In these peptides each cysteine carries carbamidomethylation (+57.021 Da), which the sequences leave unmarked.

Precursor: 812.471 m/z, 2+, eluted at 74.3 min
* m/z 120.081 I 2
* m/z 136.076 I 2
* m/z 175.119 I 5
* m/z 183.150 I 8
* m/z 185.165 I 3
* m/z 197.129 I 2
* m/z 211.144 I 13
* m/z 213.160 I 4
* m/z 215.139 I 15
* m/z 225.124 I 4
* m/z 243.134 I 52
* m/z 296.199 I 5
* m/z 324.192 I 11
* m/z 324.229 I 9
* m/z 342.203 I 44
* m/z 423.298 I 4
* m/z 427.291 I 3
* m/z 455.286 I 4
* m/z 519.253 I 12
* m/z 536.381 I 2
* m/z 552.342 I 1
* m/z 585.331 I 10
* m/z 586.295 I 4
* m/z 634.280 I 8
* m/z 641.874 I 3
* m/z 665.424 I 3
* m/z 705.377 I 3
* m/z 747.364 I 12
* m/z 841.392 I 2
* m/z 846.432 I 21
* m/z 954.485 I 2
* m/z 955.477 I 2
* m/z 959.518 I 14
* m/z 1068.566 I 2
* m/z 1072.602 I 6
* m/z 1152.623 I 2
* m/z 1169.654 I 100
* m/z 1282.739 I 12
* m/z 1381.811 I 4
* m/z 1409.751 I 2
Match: ELVLPLIVLDQSER [0.99]
Monoisotopic mass: 1622.9243 Da
Intensity explained: 94%
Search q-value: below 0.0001
From protein: Cyclase family protein (GPY51_08490, A0A6L9JJA6)
Labelled peaks:
* m/z 120.081 I 2 ?
* m/z 136.076 I 2 ?
* m/z 175.119 I 5 y(1)
* m/z 183.150 I 8 internal LP-28
* m/z 185.165 I 3 internal LV-28
* m/z 197.129 I 2 ?
* m/z 211.144 I 13 internal LP
* m/z 213.160 I 4 internal LV
* m/z 215.139 I 15 a(2)
* m/z 225.124 I 4 b(2)-18
* m/z 243.134 I 52 b(2)
* m/z 296.199 I 5 ?
* m/z 324.192 I 11 b(3)-18
* m/z 324.229 I 9 internal LPL
* m/z 342.203 I 44 b(3)
* m/z 423.298 I 4 internal LVLP
* m/z 427.291 I 3 a(4)
* m/z 455.286 I 4 b(4)
* m/z 519.253 I 12 y(4)
* m/z 536.381 I 2 internal PLIVL
* m/z 552.342 I 1 b(5)
* m/z 585.331 I 10 y(10)(2+)
* m/z 586.295 I 4 ?
* m/z 634.280 I 8 y(5)
* m/z 641.874 I 3 y(11)(2+)
* m/z 665.424 I 3 b(6)
* m/z 705.377 I 3 ?
* m/z 747.364 I 12 y(6)
* m/z 841.392 I 2 ?
* m/z 846.432 I 21 y(7)
* m/z 954.485 I 2 ?
* m/z 955.477 I 2 ?
* m/z 959.518 I 14 y(8)
* m/z 1068.566 I 2 ?
* m/z 1072.602 I 6 y(9)
* m/z 1152.623 I 2 y(10)-17
* m/z 1169.654 I 100 y(10)
* m/z 1282.739 I 12 y(11)
* m/z 1381.811 I 4 y(12)
* m/z 1409.751 I 2 ?

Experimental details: Taxon: Photorhabdus laumondii. The proteins underwent trypsin digestion. The mass spectrometer was Q Exactive.